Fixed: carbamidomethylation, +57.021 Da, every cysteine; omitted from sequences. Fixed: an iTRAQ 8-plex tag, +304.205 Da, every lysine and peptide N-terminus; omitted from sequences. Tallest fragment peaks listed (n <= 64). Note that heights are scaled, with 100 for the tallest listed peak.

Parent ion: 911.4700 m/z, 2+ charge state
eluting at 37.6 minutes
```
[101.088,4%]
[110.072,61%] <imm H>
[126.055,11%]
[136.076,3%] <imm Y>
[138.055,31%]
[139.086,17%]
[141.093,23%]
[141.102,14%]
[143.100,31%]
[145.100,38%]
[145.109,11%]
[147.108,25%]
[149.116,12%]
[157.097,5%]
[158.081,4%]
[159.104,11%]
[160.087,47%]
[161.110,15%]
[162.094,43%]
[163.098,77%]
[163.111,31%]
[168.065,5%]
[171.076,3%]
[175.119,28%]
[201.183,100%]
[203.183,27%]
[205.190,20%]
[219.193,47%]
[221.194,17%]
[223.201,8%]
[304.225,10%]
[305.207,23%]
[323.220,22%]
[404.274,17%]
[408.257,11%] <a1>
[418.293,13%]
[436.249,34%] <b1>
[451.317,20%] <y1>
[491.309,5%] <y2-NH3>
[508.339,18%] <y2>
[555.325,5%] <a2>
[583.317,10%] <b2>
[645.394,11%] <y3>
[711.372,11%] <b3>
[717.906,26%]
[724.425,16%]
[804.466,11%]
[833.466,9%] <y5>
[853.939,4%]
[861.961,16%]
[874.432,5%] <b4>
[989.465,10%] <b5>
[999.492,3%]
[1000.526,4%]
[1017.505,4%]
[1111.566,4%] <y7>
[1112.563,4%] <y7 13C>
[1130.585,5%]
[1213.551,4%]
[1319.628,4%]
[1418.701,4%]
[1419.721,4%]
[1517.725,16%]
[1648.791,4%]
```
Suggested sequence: MFQYDSTHGK (99%)
Precursor mass error: -4.7 ppm
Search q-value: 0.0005
Neutral mass: 1820.925 Da
Cleavage: one end was not made by the enzyme

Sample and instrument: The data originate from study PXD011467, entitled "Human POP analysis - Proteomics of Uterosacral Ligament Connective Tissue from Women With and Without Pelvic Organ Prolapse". Taxonomy: Homo sapiens. Sample details: material: uterosacral ligament connective tissue. The digesting enzyme was trypsin. Measurements were performed with Q Exactive as the instrument.